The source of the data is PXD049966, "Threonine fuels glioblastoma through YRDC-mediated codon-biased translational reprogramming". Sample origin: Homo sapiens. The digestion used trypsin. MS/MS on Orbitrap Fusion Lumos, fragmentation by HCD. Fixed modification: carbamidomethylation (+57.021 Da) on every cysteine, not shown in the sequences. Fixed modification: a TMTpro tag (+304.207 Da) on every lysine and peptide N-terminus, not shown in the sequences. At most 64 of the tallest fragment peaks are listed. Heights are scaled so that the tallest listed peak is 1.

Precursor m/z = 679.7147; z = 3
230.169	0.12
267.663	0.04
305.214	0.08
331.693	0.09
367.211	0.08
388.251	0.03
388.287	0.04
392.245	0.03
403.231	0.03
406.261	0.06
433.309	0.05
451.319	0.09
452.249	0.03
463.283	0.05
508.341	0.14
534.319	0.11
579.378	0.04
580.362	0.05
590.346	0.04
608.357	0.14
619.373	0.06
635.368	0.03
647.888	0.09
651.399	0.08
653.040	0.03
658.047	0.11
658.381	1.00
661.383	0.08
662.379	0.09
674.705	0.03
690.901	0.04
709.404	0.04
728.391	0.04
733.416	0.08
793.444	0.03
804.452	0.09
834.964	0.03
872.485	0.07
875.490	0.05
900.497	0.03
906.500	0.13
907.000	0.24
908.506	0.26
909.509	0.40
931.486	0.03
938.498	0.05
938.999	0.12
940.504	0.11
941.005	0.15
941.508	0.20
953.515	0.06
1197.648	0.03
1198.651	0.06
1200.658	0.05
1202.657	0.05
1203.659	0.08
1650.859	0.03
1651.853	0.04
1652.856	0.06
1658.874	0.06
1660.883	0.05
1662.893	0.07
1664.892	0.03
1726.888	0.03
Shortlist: {"M[+15.9949]VCANKEEK": 0.90}
PTMs: oxidation on M1 | Formula: C68[13C]21H152N16[15N]6O26S2 | Monoisotopic mass: 2036.1216 Da | Mass error: +0.3 ppm | Precursor neutral mass: 2036.122 Da
Explained peaks:
  305.214 intact tag
  433.309 y1-H2O+
  451.319 y1+
  452.249 b1+
  580.362 y2+
  619.373 y5-H2O++
  658.381 p-CH4SO+++
  709.404 y3+
  793.444 y8++